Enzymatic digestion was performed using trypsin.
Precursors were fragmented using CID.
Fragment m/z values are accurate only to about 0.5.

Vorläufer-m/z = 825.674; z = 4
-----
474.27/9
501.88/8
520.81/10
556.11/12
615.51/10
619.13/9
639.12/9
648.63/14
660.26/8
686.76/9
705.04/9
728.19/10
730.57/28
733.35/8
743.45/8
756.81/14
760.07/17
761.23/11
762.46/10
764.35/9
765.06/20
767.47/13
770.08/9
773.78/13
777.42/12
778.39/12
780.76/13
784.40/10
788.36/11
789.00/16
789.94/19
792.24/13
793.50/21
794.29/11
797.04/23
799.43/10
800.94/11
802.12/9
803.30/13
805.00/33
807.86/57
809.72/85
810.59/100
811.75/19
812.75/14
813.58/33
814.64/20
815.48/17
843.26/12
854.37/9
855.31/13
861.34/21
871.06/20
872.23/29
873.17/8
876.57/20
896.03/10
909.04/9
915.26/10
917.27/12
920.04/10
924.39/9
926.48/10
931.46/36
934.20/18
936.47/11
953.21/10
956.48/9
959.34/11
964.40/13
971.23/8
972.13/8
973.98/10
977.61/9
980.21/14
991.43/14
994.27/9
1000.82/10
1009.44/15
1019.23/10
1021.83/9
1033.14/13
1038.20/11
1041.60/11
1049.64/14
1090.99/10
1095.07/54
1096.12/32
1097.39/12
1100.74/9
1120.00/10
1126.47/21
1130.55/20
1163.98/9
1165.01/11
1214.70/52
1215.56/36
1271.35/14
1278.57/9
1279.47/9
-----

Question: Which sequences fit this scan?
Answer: DADAEIEGAPAAPLDVVSLDANKDYIIISWK - 99%

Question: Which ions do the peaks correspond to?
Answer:
* 810.59 = y(22)+++
* 1095.07 = y(19)++
* 1214.70 = y(22)++
* 872.23 = b(9)
* 1271.35 = b(25)++
* 873.17 = b(9) 13C

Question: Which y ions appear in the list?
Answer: y19 and y22.

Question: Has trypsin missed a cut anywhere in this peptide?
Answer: The chain stayed uncut after K23, which makes 1.